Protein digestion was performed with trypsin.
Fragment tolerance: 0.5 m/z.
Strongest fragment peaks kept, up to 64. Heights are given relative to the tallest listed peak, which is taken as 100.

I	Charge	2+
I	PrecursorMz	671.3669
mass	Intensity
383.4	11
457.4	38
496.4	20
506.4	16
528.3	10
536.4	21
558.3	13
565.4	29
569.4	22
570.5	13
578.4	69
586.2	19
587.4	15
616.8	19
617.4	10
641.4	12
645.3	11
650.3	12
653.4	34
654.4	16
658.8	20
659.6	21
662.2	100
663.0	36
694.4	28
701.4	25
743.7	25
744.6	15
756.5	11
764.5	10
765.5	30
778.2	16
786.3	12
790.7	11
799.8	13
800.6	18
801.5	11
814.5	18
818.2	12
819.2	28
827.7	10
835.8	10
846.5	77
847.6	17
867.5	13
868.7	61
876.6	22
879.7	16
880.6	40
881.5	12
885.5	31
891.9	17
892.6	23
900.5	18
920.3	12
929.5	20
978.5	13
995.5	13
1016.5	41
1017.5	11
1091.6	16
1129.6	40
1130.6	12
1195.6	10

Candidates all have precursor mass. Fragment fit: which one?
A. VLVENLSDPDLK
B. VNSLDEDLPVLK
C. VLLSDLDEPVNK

C

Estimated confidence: confident, 99%
Ion assignments: y4 457.4, b5 528.3, y10++ 565.4, y5 586.2, b6 641.4, p-H2O++ 662.2, y6 701.4, b7 756.5, y7 814.5, b8-H2O 867.5, b8 885.5, y8 929.5, y9 1016.5, y9 iso1 1017.5, y10 1129.6, y10 iso1 1130.6, b11 1195.6